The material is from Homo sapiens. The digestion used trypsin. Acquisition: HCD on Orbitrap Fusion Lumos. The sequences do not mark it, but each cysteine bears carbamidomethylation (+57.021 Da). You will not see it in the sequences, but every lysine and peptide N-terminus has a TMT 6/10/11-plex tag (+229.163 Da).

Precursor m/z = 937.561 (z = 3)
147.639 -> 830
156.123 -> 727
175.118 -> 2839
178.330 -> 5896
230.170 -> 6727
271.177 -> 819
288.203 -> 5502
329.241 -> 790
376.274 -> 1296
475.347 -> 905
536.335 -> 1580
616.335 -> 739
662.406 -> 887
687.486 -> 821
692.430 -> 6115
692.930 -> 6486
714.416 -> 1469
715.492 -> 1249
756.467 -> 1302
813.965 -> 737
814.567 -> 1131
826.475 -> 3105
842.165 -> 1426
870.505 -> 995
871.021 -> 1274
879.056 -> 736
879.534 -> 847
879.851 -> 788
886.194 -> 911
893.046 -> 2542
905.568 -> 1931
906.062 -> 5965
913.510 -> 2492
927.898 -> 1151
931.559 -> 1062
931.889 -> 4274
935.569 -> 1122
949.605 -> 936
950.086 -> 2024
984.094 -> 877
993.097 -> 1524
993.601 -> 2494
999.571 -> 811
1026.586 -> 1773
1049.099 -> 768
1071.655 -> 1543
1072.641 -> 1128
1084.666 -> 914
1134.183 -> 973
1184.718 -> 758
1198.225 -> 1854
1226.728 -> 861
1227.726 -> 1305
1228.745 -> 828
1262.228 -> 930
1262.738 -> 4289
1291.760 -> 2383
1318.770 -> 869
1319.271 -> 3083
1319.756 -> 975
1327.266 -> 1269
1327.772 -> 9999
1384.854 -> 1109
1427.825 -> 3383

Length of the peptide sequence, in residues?
The peptide is 18 residues long.

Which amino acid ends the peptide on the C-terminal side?
R (arginine).

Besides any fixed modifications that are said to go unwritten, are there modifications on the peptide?
No, none.

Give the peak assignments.
175.118 = y1+ +R, 288.203 = y2+ +L, 616.335 = y5+ +AQE, 826.475 = y7+ +PL, 913.510 = y8+ +S, 1026.586 = y9+ +L, 692.430 = y10++ +K, 813.965 = y12++ +QD, 870.505 = y13++ +L, 715.492 = b2+ +QK, 814.567 = b3+ +V, 1071.655 = b5+ +QE, 536.335 = b5++, 1184.718 = b6+ +L, 1427.825 = b8+ +QD, 714.416 = b8++, 893.046 = b9++ +K, 949.605 = b10++ +L, 993.097 = b11++ +S, 1262.228 = b16++, 1318.770 = b17++ +L, 271.177 = y2-NH3+, 984.094 = b11-H2O++, 687.486 = a2+, 931.559 = parent-H2O+++, 931.889 = parent-NH3+++, 230.170 = intact tag, 692.930 = y10++ isotope, 993.601 = b11++ isotope

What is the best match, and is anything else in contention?
QKVQELQDKLSPLAQELR
Probability correct: 0.99

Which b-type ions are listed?
b2, b3, b5, b6, b8, b9, b10, b11, b16 and b17.

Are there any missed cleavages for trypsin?
The count is 2, after K2 and K9.

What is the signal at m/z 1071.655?
The ion at m/z 1071.655 is b5+, corresponding to the first 5 residues (QKVQE), charge 1+.

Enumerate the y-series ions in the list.
y1, y2, y5, y7, y8, y9, y10, y12 and y13.